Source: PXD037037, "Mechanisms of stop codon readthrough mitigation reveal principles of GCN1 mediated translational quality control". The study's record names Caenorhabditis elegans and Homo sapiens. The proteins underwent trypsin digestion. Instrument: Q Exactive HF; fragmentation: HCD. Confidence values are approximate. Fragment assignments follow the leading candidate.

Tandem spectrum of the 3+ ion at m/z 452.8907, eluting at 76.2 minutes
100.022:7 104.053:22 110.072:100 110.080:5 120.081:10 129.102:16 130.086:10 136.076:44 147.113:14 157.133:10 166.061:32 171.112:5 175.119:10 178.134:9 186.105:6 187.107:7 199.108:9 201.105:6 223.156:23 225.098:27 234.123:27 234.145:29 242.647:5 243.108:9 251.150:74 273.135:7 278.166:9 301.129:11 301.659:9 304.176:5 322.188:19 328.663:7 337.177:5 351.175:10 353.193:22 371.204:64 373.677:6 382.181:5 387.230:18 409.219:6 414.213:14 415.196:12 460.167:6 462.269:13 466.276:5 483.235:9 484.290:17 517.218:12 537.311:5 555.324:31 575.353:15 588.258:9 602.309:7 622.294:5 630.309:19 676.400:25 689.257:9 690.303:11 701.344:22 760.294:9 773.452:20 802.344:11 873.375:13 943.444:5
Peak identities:
y1 +K 147.113
y3++ +SY 199.108
y5++ +MQ 328.663
b5 588.258
b6 +L 701.344
y1-H2O 129.102
y1-NH3 130.086
b8-NH3 943.444
Imm-M 104.053
Imm-Y 136.076
Leading candidate: DLDMLLMQSYK
Certainty: probable, 85%
Other candidates: anything else (unlikely, 15%)
Modifications: none | Monoisotopic mass: 1355.6465 Da | Error: +2.8 ppm | Explained intensity: 15% | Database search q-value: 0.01
Likely also present: MPTISSIR [z=2] - y1 175.119, y4 462.269, y5 575.353, y6 676.400, y7 773.452